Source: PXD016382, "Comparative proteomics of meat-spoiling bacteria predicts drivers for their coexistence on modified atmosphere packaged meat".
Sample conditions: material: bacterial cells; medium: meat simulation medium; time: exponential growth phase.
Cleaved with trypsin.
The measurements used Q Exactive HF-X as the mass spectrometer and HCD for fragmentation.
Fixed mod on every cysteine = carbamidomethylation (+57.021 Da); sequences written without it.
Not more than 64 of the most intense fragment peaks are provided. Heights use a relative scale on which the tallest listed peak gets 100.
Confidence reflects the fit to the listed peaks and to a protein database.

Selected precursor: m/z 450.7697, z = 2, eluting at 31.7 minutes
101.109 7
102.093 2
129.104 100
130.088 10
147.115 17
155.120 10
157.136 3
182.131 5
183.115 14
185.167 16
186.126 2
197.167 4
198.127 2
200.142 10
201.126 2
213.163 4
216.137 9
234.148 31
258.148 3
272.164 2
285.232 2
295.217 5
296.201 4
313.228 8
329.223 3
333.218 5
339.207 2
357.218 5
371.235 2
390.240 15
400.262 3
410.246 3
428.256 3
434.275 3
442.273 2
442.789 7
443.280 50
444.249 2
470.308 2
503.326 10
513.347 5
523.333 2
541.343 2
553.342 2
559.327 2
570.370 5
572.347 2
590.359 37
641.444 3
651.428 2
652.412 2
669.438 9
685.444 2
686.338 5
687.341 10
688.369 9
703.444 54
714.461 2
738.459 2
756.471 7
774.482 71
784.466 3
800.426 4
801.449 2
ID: VIEINNAK
Match confidence: 0.90
Competing matches: none found
Chemical formula: C39H69N11O13; Calculated mass: 899.5076 Da; Precursor mass error: +19.1 ppm; Matched intensity: 28%; Backbone bonds with an ion: 3 of 7; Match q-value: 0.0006; Neutral mass: 899.525 Da
Fragment assignments: 129.104 y(1)-H2O, 147.115 y(1), 185.167 a(2), 200.142 y(2)-H2O, 130.088 y(1)-NH3, 688.369 y(6), 101.109 K immonium, 213.163 b(2), 559.327 y(5), 201.126 y(2)-NH3